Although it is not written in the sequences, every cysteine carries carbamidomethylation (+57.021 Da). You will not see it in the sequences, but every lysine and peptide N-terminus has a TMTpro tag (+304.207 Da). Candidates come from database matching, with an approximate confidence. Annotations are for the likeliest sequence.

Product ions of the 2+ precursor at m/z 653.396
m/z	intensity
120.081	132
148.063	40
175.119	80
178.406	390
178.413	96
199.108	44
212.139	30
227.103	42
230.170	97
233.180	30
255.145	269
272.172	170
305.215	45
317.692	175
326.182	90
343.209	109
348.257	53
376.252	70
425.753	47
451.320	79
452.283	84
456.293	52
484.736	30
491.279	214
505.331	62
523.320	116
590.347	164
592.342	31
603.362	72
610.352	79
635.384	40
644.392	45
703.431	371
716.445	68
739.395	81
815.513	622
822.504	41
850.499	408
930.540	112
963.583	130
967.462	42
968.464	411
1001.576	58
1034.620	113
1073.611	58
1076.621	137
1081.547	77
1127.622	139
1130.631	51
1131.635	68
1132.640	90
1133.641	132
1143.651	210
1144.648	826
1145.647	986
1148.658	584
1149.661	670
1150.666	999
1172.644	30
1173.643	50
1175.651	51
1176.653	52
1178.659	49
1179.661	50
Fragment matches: 175.12 is y1 +R, 272.17 is y2 +P, 343.21 is y3 +A, 456.29 is y4 +I, 603.36 is y5 +F, 716.45 is y6 +L, 815.51 is y7 +V, 930.54 is y8 +D, 376.25 is b1 +A, 491.28 is b2 +D, 590.35 is b3 +V, 703.43 is b4 +L, 850.50 is b5 +F, 963.58 is b6 +I, 1034.62 is b7 +A, 255.15 is y2-NH3, 326.18 is y3-NH3, 348.26 is a1, 822.50 is a5, 644.39 is parent-H2O 2+, 120.08 is Imm-F, 305.22 is tag ion
Best match: ADVLFIAPR
Probability correct: 0.99
Molecular formula: C55[13C]7H101N13[15N]2O15
Explained intensity: 32%
Backbone bonds with an ion: 8 of 8
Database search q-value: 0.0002
From protein: Nicastrin (NCSTN, Q92542)
Measured neutral mass: 1304.777 Da

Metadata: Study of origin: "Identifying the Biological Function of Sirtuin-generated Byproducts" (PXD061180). Material from Homo sapiens was analysed. The sample: strain: HCT116; material: cell lysate; extract: soluble fraction after 48-58 °C heat gradient; multiplexed treatments: water control, O-acetyl-ADP-ribose, ADP-ribose, nicotinamide, NAD, AMP (1 mM each). Digestion enzyme: trypsin. The instrument in this experiment was Orbitrap Fusion Lumos; ions were fragmented by HCD.